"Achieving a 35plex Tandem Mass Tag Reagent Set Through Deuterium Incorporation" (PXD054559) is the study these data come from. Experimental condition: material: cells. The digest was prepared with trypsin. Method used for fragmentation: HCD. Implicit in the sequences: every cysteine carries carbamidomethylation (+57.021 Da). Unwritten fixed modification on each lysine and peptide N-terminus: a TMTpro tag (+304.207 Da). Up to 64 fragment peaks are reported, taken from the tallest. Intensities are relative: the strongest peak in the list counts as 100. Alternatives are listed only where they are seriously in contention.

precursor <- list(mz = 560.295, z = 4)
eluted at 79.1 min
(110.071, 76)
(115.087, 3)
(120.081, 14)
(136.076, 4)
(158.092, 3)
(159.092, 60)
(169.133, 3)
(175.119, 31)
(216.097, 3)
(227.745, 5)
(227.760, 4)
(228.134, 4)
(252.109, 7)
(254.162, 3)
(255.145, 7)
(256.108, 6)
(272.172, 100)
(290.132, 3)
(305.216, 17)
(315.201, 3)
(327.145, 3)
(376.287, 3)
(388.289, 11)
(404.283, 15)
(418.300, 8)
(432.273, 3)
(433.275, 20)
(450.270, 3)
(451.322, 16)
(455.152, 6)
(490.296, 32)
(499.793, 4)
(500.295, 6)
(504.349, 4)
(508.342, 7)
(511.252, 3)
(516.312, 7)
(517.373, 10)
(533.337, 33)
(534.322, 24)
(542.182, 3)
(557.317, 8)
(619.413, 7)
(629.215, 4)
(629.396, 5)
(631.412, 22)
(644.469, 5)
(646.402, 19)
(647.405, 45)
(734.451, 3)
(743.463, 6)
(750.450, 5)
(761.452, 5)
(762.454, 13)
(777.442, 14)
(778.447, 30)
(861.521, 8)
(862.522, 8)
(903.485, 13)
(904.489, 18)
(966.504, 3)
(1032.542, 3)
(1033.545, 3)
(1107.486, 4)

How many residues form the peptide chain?
17 amino acid residues.

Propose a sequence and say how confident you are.
1. VINMVHNLLSSHDSDPR, 0.99

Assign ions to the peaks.
imm(H) 110.07
y1-NH3 158.09
y1 175.12
y2-H2O 254.16
y2-NH3 255.15
y2 272.17
cleaved tag 305.22
a1 376.29
b1 404.28
internal HDSD 455.15
b6 2+ 499.79
b2 517.37
b3 631.41
b4 762.45
b5 861.52
b5 M+1 862.52
b16 2+ 1032.54

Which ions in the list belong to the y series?
y1 and y2.

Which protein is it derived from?
Dedicator of cytokinesis protein 7 (DOCK7, Q96N67), residues 1212 to 1228.

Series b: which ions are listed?
b1, b2, b3, b4, b5, b6 and b16.

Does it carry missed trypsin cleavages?
No, none.